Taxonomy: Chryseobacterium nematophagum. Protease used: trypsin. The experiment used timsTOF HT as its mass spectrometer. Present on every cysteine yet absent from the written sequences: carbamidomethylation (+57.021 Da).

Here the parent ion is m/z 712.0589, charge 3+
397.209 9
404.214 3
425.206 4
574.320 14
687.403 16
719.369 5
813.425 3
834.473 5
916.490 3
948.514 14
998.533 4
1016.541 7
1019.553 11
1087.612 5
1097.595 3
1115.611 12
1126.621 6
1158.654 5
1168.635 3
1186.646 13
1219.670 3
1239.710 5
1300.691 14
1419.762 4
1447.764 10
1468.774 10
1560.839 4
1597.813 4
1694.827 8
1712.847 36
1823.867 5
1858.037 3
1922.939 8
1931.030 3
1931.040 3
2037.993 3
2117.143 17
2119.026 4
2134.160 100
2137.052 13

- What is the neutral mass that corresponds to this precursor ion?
  2133.155 Da; that is (m/z − 1.00728) times 3.

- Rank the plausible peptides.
  FEDKKAPVTVANFIGLAEGK
Certainty: 99%
Lower-ranked matches: n/a

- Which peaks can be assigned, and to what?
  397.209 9 none
404.214 3 y4
425.206 4 none
574.320 14 y6
687.403 16 y7
719.369 5 b6
813.425 3 none
834.473 5 y8
916.490 3 none
948.514 14 y9
998.533 4 b9-H2O
1016.541 7 b9
1019.553 11 y10
1087.612 5 a10
1097.595 3 b10-H2O
1115.611 12 b10
1126.621 6 none
1158.654 5 a11
1168.635 3 b11-H2O
1186.646 13 b11
1219.670 3 y12
1239.710 5 none
1300.691 14 b12
1419.762 4 a13
1447.764 10 b13
1468.774 10 none
1560.839 4 b14
1597.813 4 none
1694.827 8 none
1712.847 36 none
1823.867 5 none
1858.037 3 y18
1922.939 8 none
1931.030 3 b18
1931.040 3 none
2037.993 3 none
2117.143 17 none
2119.026 4 none
2134.160 100 p
2137.052 13 none

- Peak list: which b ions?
  b6, b9, b10, b11, b12, b13, b14 and b18.

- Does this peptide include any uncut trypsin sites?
  2, C-terminal to K4 and K5.